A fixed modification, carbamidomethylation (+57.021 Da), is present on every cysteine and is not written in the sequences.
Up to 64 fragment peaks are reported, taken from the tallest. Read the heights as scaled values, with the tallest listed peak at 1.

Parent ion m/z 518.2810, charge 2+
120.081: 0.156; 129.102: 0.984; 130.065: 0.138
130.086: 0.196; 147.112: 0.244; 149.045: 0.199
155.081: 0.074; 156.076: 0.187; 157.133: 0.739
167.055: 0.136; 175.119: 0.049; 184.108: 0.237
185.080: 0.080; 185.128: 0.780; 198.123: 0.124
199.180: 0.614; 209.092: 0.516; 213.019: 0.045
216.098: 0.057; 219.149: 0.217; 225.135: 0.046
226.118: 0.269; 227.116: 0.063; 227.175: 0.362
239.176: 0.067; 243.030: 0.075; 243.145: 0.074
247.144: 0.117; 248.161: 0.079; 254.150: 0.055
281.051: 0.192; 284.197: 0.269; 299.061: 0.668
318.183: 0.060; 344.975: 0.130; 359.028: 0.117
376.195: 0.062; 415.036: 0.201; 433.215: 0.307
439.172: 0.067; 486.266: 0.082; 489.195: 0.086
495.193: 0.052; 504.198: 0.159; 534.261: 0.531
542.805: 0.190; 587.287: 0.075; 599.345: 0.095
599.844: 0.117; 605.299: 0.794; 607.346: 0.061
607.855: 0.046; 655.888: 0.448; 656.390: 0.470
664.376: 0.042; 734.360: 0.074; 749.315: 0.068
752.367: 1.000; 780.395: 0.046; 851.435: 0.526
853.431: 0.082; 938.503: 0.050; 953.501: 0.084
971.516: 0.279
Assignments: Imm-F = 120.081, a2+ = 157.133, y1+ = 175.119, b2+ = 185.128, TGG internal = 216.098, b3+ = 284.197, VFA internal = 318.183, y4+ = 376.195, y5+ = 433.215, y6+ = 534.261, y7-H2O+ = 587.287, y7+ = 605.299, y8-H2O+ = 734.360, y8+ = 752.367, y9+ = 851.435
Sequences that fit:
1. AIVFATGGSGR 99%
PTMs: none
Calculated monoisotopic mass: 1034.5509 Da
Mass error: -3.3 ppm
Share of listed intensity explained: 38%
Backbone bonds with an ion: 7 of 10
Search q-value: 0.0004
Neutral mass: 1034.547 Da

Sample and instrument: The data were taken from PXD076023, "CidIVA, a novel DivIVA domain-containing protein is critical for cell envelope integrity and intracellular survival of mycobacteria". Experimental condition: organism: Mycobacterium smegmatis; material: cell lysate immunoprecipitate; treatment: anti-FLAG pull-down; time: 12 h growth. Peptides were produced with trypsin as the protease. For these measurements the instrument was orbitrap and fragmentation was done by HCD.